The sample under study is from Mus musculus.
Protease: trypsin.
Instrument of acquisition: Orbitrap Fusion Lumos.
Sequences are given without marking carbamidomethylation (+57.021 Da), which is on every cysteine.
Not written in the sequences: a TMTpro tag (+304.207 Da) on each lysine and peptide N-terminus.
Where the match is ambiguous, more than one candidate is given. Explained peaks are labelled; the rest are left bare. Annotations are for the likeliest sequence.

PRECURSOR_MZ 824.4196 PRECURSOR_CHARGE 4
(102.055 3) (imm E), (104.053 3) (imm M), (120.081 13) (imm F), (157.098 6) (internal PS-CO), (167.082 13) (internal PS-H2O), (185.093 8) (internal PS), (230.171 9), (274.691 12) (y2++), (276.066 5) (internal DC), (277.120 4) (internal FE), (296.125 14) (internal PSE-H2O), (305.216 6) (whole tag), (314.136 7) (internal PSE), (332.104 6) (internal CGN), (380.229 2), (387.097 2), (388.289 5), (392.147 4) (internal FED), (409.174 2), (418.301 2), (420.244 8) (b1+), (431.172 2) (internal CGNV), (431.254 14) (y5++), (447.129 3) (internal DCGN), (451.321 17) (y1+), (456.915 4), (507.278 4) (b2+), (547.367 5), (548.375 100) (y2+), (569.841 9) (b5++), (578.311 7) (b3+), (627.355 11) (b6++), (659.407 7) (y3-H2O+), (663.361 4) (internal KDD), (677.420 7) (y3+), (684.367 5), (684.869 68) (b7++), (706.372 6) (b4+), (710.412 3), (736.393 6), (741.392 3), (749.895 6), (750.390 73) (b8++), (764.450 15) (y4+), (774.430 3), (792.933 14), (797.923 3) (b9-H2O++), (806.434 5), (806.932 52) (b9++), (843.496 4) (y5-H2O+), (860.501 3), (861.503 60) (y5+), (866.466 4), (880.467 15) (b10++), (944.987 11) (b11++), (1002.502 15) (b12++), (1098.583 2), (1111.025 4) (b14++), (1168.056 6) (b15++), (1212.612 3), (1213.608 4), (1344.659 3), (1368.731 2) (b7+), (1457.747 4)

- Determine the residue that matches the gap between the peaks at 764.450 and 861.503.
  The observed gap, 97.053, agrees with the residue mass of proline (P), 97.053.

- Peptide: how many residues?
  21 residues.

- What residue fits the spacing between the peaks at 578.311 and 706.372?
  A residue mass of 128.059, that of glutamine (Q), matches the observed gap of 128.061.

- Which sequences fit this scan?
  DSAQKDDMIFEDCGNVPSEPK (very high, 99%)

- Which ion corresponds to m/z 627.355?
  Identity of m/z 627.355: b6++ - the first 6 residues (DSAQKD), charge 2+.

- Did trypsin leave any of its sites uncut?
  Missed after K5; count 1.